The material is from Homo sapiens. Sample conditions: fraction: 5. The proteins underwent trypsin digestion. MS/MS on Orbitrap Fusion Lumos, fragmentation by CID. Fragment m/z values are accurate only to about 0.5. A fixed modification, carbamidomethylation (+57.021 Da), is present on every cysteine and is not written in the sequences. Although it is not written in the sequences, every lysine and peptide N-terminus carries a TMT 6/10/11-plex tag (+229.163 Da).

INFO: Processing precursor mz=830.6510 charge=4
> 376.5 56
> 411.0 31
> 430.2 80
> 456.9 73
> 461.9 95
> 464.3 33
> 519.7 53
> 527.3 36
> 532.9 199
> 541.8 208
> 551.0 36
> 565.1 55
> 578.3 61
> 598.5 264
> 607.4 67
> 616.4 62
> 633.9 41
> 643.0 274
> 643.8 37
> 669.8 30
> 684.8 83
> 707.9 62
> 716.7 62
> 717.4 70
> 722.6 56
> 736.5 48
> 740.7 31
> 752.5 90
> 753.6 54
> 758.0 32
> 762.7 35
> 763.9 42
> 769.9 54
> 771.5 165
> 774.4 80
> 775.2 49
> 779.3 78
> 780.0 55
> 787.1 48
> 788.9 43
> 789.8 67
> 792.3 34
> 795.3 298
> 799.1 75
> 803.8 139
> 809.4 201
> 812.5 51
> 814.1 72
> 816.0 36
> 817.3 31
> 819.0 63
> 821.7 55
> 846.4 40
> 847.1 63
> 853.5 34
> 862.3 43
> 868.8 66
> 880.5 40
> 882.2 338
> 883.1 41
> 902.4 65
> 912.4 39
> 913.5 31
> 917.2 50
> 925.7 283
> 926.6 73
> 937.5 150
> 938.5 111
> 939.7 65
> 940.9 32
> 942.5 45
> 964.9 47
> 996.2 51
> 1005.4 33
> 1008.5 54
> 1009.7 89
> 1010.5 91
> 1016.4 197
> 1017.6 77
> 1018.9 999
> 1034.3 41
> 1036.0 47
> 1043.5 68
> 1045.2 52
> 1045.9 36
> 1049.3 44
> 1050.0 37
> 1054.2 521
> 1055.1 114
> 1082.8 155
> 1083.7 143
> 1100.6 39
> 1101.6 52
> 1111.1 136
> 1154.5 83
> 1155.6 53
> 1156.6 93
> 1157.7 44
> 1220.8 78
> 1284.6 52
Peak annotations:
  616.4 y_5
  717.4 y_6
  880.5 y_7
  937.5 y_8
  1008.5 y_9
  882.2 y_16++
  925.7 y_17++
  1018.9 y_18++
  1054.2 y_19++
  1154.5 y_21++
  430.2 b_2
  527.3 b_3
  752.5 b_5
  912.4 b_6
  1100.6 b_8
  643.0 b_10++
  1156.6 b_19++
  1009.7 y_18-H2O++
  598.5 y_5-H2O or b_9-H2O++
  753.6 b_5 isotope
  938.5 y_8 isotope
Top hit: AEPPQCTSLAWSADGQTLFAGYTDNLVR + a sodium ion in place of a proton (+21.982 Da) (site open) (prob. 0.90)
Protein: Small ribosomal subunit protein RACK1 (RACK1, P63244) | Protein positions: 281-308 | Organism: Homo sapiens